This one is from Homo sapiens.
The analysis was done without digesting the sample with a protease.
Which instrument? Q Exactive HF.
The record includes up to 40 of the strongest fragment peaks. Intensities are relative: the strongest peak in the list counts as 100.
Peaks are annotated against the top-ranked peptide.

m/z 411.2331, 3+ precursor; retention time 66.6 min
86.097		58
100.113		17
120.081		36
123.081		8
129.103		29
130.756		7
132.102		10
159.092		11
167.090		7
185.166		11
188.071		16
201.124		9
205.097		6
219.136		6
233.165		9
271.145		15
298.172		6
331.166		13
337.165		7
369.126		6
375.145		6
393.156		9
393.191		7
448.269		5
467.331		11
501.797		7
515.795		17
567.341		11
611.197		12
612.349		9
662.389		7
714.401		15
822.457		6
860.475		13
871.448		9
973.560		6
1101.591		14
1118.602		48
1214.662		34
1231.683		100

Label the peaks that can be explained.
132.102  y1
448.269  b3
298.172  b4++
871.448  b6
1231.683  precursor
86.097  imm L/I
120.081  imm F

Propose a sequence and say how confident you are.
YRKFFETKL - strong, 95%

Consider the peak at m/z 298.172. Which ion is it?
m/z 298.172 is identified as b4++, representing the first 4 residues (YRKF), charge 2+.

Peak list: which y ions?
y1.

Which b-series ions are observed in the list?
b3, b4 and b6.

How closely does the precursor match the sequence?
The calculated m/z comes out at 411.2326, for an error of +1.1 ppm.